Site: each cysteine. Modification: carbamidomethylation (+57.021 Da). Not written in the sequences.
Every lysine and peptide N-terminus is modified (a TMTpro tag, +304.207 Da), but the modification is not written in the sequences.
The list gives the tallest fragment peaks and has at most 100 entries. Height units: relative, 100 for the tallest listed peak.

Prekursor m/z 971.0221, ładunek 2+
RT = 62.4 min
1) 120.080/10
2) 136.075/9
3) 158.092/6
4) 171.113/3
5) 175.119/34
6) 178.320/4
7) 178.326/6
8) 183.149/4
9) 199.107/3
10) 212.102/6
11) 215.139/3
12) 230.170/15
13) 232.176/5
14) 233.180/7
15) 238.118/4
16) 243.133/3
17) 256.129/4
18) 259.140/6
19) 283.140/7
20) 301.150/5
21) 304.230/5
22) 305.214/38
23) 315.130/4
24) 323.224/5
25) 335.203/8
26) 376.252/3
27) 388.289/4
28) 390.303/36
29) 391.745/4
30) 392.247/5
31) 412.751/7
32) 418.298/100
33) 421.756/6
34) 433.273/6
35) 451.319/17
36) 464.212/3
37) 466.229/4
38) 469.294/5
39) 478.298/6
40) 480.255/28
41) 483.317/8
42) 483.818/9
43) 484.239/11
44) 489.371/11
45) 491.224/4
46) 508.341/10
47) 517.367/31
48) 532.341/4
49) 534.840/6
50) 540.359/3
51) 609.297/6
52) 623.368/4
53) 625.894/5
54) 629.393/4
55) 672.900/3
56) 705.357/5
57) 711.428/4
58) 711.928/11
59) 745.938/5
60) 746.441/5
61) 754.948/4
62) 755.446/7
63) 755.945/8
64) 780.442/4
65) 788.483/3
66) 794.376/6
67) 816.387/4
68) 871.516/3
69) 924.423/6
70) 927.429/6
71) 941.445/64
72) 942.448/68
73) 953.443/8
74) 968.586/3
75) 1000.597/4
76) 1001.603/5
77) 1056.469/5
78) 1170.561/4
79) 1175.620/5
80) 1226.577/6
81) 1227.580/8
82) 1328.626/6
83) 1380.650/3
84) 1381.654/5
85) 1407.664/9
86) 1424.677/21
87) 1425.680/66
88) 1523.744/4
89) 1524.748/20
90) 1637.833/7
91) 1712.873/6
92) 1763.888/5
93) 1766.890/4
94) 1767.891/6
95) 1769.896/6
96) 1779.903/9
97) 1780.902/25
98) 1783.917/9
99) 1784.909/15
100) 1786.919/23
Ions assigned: {"b1": 418.298, "y8 isotope": 942.448, "y8": 941.445, "whole tag": 305.214, "a1": 390.303, "y1": 175.119, "b2": 517.367, "y4": 480.255, "y13": 1424.677, "a2": 489.371, "PTGLD internal": 484.239, "Imm-F": 120.080, "y11 isotope": 1227.580, "y2-NH3": 259.140, "y1-NH3": 158.092, "y5": 609.297, "y8-NH3": 924.423, "y11": 1226.577, "y7": 794.376, "b7 isotope": 1001.603, "y9": 1056.469, "b7": 1000.597, "PTG internal": 256.129, "y14": 1523.744, "GQE internal": 315.130, "PTG-H2O internal": 238.118}
ID: LVPTGLDFGQEGFTR
Probability: 99%
Modified residues: only the fixed ones
Chemical formula: C82[13C]7H138N20[15N]2O26
Calculated mass: 1940.0328 Da
Matched intensity: 49%
Protein match: 28S rRNA (cytosine(4447)-C(5))-methyltransferase (NOP2, P46087)
Organism: Homo sapiens
Stretches of unproven order: P3-T4, G5-L6, G9-Q10, G12-T14

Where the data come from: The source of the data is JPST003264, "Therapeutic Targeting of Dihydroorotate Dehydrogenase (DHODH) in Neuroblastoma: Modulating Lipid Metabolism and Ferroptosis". The sample was prepared from Homo sapiens. Recorded for this sample: strain: SK-N-BE(2)C; material: cells; medium: DMEM with 10% fetal bovine serum; mixed conditions: Regorafenib vs DMSO vehicle, DHODH shRNA knockdown vs LacZ control; fraction: fraction 7. Digest: trypsin. The instrument in this experiment was Orbitrap Fusion Lumos; ions were fragmented by HCD.